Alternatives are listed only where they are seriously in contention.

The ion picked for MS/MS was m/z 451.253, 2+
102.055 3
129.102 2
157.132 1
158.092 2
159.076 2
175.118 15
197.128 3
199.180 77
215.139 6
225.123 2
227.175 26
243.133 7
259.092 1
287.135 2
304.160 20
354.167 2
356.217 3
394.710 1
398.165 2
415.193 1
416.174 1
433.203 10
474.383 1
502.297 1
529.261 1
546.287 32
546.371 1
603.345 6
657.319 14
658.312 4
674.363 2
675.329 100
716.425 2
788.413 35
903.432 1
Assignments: 175.118 y_1 +R | 304.160 y_2 +E | 433.203 y_3 +E | 546.287 y_4 +L | 675.329 y_5 +E | 788.413 y_6 +L | 394.710 y_6^2 | 227.175 b_2 +LL | 356.217 b_3 +E | 158.092 y_1-17 | 287.135 y_2-17 | 415.193 y_3-18 | 416.174 y_3-17 | 529.261 y_4-17 | 657.319 y_5-18 | 199.180 a_2 | 215.139 LE-28 internal | 225.123 LE-18 internal | 243.133 LE internal | 259.092 EE internal | 102.055 imm E
Suggested sequence: LLELEER [0.99]
Explained intensity: 92%
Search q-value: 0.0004
Observed mass: 900.491 Da

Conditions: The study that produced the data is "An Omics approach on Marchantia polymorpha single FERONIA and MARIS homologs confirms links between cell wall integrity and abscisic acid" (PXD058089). The sample was taken from Marchantia polymorpha. Experimental condition: run type: fraction series; material: thallus with rhizoids; pooled conditions: Tak-1, Tak-2, Mpfer-1, Mpmri-1; extract: strong cation exchange fractionation; fraction: SCX fraction 7. The protease here was trypsin. The instrument was Q Exactive Plus, and the fragmentation method was HCD.